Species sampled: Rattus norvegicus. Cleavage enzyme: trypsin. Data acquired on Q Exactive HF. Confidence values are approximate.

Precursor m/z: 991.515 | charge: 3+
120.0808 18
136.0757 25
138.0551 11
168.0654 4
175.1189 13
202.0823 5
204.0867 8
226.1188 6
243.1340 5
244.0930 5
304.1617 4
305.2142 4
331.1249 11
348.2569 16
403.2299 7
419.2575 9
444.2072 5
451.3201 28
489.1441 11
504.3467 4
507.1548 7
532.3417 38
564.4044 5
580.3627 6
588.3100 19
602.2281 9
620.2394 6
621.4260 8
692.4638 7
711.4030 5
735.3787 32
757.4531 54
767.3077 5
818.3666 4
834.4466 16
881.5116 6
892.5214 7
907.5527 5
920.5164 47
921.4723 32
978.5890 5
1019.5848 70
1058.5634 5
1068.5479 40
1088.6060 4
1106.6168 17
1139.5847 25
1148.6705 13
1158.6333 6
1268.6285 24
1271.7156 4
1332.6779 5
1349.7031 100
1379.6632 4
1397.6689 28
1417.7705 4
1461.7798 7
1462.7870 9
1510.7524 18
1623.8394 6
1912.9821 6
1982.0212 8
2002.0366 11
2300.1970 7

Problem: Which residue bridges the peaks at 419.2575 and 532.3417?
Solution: Taking the difference yields 113.0842, in agreement with leucine or isoleucine (L/I), residue mass 113.0841.

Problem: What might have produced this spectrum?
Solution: [+304.2071]-NLPQYVSNELLEEAFSVFGQVER (99%)

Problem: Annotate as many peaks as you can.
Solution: b9+ = 1349.7031, b6+ = 1019.5848, b4+ = 757.4531, b5+ = 920.5164, y9+ = 1068.5479, b2+ = 532.3417, y8+ = 921.4723, y6+ = 735.3787, y12+ = 1397.6689, y10+ = 1139.5847, imm. Y = 136.0757, y11+ = 1268.6285, y5+ = 588.3100, y13+ = 1510.7524, imm. F = 120.0808, b7+ = 1106.6168, y7+ = 834.4466, y1+ = 175.1189, int. SNE = 331.1249, b10+ = 1462.7870, b1+ = 419.2575, a5+ = 892.5214, y3+ = 403.2299, y14+ = 1623.8394, int. PQ = 226.1188, int. SNEL = 444.2072, int. NE = 244.0930, b9-NH3+ = 1332.6779, int. EL = 243.1340, int. SN = 202.0823, y2+ = 304.1617, tag ion = 305.2142, a2+ = 504.3467, y12-H2O+ = 1379.6632, b7-H2O+ = 1088.6060